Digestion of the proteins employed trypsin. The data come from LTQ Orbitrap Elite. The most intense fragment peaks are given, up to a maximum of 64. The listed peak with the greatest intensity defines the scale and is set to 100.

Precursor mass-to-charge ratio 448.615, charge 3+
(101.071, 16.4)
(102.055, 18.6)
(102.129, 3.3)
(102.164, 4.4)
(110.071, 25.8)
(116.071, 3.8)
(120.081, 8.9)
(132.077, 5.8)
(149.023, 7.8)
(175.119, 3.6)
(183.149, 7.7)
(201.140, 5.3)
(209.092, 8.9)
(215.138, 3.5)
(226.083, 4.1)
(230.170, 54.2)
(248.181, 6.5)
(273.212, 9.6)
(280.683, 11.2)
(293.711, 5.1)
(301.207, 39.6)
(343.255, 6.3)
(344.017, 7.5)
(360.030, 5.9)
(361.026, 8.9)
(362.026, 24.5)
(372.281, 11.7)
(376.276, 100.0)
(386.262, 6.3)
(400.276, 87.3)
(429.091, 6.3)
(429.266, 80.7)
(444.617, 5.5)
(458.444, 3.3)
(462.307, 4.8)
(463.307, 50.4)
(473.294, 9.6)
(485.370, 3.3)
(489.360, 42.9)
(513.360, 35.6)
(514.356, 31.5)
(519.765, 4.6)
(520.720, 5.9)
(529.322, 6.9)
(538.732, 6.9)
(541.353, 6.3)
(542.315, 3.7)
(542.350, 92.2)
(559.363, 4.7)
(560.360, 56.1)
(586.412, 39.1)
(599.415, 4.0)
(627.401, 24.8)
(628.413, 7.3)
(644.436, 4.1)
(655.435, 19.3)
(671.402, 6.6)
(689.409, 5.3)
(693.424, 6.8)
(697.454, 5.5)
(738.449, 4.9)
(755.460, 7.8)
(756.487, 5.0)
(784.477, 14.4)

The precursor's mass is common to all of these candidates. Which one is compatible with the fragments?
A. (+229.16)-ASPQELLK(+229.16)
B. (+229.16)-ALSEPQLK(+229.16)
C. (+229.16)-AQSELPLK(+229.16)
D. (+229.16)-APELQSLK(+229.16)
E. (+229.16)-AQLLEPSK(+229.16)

E, sequence (+229.16)-AQLLEPSK(+229.16). Totals of matched b and y ions: 3 for A, 3 for B, 6 for C, 3 for D and 10 for E.

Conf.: 99%
Annotation: 101.071 [imm Q], 102.055 [imm E], 230.170 [cleaved tag], 273.212 [a1], 280.683 [y3 2+], 301.207 [b1], 376.276 [y1], 429.266 [b2], 463.307 [y2], 514.356 [a3], 542.350 [b3], 560.360 [y3], 655.435 [b4], 689.409 [y4], 756.487 [a5], 784.477 [b5]